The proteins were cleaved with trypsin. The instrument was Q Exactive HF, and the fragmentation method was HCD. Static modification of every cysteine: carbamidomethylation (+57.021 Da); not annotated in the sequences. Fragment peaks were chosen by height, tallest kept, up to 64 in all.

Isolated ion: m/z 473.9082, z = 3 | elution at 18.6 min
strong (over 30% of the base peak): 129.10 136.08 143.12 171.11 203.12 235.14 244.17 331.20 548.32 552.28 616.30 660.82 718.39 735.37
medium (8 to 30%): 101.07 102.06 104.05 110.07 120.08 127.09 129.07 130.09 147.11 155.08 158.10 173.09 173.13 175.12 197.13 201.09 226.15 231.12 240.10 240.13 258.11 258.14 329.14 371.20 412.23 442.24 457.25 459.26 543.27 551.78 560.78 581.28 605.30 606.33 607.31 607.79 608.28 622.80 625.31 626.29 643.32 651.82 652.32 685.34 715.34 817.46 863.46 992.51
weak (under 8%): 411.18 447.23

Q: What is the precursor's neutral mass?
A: (m/z − 1.00728) × 3 = 1418.703 Da.

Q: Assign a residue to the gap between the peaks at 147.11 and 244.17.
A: The observed gap, 97.06, agrees with the residue mass of proline (P), 97.05.

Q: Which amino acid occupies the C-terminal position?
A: Lysine [K].

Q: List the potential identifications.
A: VAEQEKEFQSPK
Estimated probability: 0.99
Alternatives: none

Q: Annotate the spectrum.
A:
129.10: y1-18
660.82: y11(2+)
244.17: y2
143.12: a2
552.28: y9-17(2+)
735.37: y6
616.30: y10-18(2+)
331.20: y3
171.11: b2
863.46: y7
551.78: y9-18(2+)
147.11: y1
606.33: y5
992.51: y8
625.31: y10(2+)
101.07: immonium Q
240.10: internal-EQ-18
201.09: internal-AE
173.09: internal-AE-28
120.08: immonium F
102.06: immonium E
226.15: y2-18
258.11: internal-EQ
652.32: y11-17(2+)
130.09: y1-17
240.13: internal-EK-18
329.14: internal-AEQ
258.14: internal-EK
560.78: y9(2+)
651.82: y11-18(2+)
459.26: y4

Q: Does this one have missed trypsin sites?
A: Cleavage did not occur after K6; the total is 1.